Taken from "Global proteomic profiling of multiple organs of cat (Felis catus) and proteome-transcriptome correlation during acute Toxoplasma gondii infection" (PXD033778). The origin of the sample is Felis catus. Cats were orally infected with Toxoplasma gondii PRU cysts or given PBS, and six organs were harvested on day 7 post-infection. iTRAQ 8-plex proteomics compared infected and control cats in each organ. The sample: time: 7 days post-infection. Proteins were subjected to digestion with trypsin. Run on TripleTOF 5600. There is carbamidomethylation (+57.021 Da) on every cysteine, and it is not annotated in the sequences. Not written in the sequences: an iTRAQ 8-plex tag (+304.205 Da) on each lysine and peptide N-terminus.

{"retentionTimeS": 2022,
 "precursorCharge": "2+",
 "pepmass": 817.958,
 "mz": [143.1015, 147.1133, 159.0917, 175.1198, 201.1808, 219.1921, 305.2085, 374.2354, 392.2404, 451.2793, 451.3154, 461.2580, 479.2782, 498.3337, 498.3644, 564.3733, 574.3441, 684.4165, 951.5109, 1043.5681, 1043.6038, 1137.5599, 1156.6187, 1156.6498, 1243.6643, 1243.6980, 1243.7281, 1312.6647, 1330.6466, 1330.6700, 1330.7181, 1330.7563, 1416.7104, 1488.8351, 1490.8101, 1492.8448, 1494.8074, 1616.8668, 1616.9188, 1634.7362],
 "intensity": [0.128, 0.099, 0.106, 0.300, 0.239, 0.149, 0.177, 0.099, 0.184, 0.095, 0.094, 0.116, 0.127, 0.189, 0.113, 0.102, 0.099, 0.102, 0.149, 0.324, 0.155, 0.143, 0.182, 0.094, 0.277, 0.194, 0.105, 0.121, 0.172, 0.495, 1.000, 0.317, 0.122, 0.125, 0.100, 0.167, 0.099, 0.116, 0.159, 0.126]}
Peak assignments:
imm. W: 159.09
y1: 175.12
b1: 392.24
a2: 451.28
b2-H2O: 461.26
b2: 479.28
y4: 498.33
a3: 564.37
b3-H2O: 574.34
y5: 684.42
b7: 951.51
y9: 1043.57
y10: 1156.65
y11: 1243.66
b10-NH3: 1330.72
Putative peptide: SSIGSNTWPIIR
Posterior probability: 99%
Theoretical neutral mass: 1633.9095 Da
Backbone bonds with an ion: 6 of 11
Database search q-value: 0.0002
Protein: L-serine ammonia-lyase (SRR, A0ABI8AIH8)
Observed mass: 1633.901 Da
Order taken from the database: G4-T7, P9-I11